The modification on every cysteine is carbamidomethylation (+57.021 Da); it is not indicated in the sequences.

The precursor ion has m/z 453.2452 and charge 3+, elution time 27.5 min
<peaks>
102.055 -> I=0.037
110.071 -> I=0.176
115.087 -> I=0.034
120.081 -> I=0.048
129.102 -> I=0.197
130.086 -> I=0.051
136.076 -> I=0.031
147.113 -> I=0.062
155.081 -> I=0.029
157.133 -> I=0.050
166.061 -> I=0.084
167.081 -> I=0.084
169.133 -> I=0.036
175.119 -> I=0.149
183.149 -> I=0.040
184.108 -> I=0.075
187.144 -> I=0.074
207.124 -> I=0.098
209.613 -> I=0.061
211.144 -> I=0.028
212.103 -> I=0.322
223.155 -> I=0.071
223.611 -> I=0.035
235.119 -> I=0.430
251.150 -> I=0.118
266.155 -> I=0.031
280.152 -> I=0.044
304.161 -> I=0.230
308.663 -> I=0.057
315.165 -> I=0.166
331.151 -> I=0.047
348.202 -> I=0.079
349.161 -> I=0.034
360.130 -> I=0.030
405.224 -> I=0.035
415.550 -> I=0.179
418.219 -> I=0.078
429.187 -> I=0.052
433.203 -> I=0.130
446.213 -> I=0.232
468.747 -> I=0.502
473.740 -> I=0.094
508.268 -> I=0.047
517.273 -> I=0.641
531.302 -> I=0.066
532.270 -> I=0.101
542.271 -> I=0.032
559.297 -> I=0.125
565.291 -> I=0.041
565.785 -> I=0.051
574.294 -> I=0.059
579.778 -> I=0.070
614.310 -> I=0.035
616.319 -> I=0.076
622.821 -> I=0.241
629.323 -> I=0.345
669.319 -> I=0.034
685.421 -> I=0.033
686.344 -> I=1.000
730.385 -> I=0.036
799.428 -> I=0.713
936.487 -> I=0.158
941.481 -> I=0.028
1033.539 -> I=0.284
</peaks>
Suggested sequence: IPNPHLGPVEER (prob. 99%)
Mods: none | Mass error: -0.9 ppm | Matched intensity: 84% | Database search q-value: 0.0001 | Protein: Dysferlin (DYSF, O75923) | Protein's organism: Homo sapiens | Precursor neutral mass: 1356.714 Da | Order taken from the database: none
Fragment ions:
y1	175.119
y2	304.161
y3	433.203
y4	532.270
y5	629.323
y5^2	315.165
y6	686.344
y7	799.428
y8	936.487
y8^2	468.747
y9	1033.539
y9^2	517.273
y10^2	574.294
y11^2	622.821
y11^3	415.550
b2	211.144
b5	559.297
b5^2	280.152
y6-NH3	669.319
y9-H2O^2	508.268
y10-H2O^2	565.291
y10-NH3^2	565.785
y11-NH3^2	614.310
b5-NH3	542.271
a2	183.149
a5	531.302
int. GP	155.081
int. PN-CO	184.108
int. PH-CO	207.124
int. PN	212.103
int. HL-CO	223.155
int. PH	235.119
int. HL	251.150
int. PHL	348.202
int. NPH	349.161
int. PHLG	405.224
int. PNPH	446.213
int. PNPHLG	616.319
immonium E	102.055
immonium H	110.071

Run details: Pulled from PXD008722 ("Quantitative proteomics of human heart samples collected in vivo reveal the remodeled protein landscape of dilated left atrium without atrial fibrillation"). Source organism: Homo sapiens. The protein sample was treated with trypsin for digestion. Note that the data were acquired on Q Exactive with HCD fragmentation.